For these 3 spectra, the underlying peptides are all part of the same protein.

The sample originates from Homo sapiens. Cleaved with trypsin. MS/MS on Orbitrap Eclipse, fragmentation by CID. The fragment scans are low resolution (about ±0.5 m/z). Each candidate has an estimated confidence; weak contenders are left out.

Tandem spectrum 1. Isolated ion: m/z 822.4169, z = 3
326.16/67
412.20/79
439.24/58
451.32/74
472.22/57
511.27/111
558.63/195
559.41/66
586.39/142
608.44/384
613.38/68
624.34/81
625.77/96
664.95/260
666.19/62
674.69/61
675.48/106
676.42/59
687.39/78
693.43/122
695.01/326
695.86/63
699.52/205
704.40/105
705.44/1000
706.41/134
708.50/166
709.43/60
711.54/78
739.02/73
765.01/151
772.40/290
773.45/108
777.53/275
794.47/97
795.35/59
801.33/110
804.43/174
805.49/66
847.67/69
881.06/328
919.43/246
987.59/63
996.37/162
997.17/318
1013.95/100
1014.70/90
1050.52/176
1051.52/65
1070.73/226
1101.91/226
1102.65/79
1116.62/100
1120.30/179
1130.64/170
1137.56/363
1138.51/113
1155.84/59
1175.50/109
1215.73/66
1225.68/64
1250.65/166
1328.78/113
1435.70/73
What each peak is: 705.44: b4, 608.44: b9(2+), 1137.56: y10, 881.06: y16(2+), 772.40: y7, 664.95: b10(2+), 919.43: y8, 1070.73: b17(2+), 699.52: b11-18(2+), 1120.30: b18(2+), 1050.52: y9, 1250.65: y11, 708.50: b11(2+), 765.01: b12-18(2+), 586.39: y5, 706.41: b4 13C, 1328.78: b10, 1138.51: y10 13C, 773.45: y7 13C, 675.48: y12(2+), 1013.95: b16(2+), 1116.62: b8, 625.77: y11(2+), 687.39: b4-18, 847.67: b13(2+), 326.16: y3, 1215.73: b9, 1051.52: y9 13C, 987.59: b7, 1155.84: b19(2+), 439.24: y4
Proposed peptide: [TMTpro]-VDSVPGQEVLSMM[Oxidation]GEFLVAH
Confidence: strong

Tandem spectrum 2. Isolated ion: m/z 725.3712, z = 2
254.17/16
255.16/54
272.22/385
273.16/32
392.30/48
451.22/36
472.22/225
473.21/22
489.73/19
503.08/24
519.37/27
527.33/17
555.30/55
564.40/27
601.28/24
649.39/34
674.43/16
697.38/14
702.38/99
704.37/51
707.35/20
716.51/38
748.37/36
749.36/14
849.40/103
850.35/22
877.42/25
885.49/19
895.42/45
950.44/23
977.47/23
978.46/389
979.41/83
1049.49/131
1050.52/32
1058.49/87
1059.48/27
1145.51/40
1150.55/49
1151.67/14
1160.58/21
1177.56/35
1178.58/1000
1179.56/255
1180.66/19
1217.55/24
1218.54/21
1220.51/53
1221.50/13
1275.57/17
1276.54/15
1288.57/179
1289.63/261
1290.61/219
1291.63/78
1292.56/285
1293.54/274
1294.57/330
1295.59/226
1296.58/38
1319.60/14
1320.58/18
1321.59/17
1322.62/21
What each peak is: 1178.58: b7, 978.46: b5, 272.22: y2, 1179.56: b7 13C, 472.22: y4, 1049.49: b6, 849.40: b4, 702.38: b3, 1058.49: y8, 979.41: b5 13C, 555.30: b2, 255.16: y2-17, 1150.55: a7, 392.30: b1, 895.42: y7, 716.51: parent-18(2+), 748.37: y6, 1050.52: b6 13C, 1059.48: y8 13C, 877.42: y7-18, 601.28: y5, 950.44: a5, 850.35: b4 13C, 473.21: y4 13C, 1160.58: b7-18, 1275.57: b8, 527.33: a2, 254.17: y2-18, 1276.54: b8 13C, 749.36: y6 13C
Proposed peptide: [TMTpro]-SYFFEAEPR
Confidence: very strong

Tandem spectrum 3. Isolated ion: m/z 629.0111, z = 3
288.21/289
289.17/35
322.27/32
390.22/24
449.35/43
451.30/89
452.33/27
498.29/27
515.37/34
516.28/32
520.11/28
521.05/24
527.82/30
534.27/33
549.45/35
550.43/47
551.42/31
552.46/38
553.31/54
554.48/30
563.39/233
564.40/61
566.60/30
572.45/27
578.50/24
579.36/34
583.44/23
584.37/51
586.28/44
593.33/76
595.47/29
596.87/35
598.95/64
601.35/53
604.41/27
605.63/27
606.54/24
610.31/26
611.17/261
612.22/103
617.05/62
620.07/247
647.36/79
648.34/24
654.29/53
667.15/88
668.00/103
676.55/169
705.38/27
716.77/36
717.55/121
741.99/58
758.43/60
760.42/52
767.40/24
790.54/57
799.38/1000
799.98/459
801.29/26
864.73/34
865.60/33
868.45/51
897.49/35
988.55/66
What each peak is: 799.38: b11(2+), 288.21: y2, 611.17: b8-18(2+) or b8-17(2+), 620.07: b8(2+), 563.39: b7(2+), 676.55: b9(2+), 647.36: y5, 988.55: b6, 758.43: b4, 760.42: y6, 449.35: y7(2+), 897.49: y7, 515.37: b2, 534.27: y4, 648.34: y5 13C
Proposed peptide: [TMTpro]-PLQDTEHLIMDLR
Confidence: very strong

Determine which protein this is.
Retinol-binding protein 3 (RBP3, P10745).

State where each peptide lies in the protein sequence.
VDSVPGQEVLSMMGEFLVAH (135-154), PLQDTEHLIMDLR (467-479), SYFFEAEPR (798-806).

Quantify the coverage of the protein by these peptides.
42 out of 1247 residues (3%).